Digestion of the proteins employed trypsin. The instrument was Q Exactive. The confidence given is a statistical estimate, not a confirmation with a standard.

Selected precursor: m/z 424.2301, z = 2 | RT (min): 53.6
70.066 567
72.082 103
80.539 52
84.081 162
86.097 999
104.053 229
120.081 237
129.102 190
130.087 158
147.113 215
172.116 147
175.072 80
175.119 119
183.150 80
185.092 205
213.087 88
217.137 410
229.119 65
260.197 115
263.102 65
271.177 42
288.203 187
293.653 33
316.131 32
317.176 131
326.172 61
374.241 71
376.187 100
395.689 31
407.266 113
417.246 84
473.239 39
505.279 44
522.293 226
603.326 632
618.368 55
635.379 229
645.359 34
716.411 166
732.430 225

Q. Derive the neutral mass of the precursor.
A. 846.446 Da, obtained as 2 × (m/z − 1.00728).

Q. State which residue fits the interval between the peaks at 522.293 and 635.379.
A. Observed difference: 113.086. Matching residue: leucine or isoleucine (L/I). Residue mass: 113.084.

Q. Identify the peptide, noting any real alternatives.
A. DPIDFIK
Match confidence: 0.90

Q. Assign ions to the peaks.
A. 86.097 = immonium L/I, 70.066 = immonium P, 120.081 = immonium F, 635.379 = y5, 522.293 = y4, 732.430 = y6, 147.113 = y1, 185.092 = a2, 129.102 = y1-H2O, 84.081 = immonium K-NH3, 130.087 = y1-NH3, 260.197 = y2, 407.266 = y3, 376.187 = internal-IDF, 213.087 = b2, 229.119 = internal-ID, 263.102 = internal-DF, 326.172 = b3, 473.239 = internal-PIDF

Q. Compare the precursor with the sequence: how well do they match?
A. That is an error of -3.6 ppm, since the calculated m/z is 424.2316.

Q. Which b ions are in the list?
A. b2 and b3.

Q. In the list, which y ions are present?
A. y1, y2, y3, y4, y5 and y6.

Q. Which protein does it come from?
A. Chaperone protein HtpG (htpG, A0AAE6M825, Treponema phagedenis), residues 624 to 630.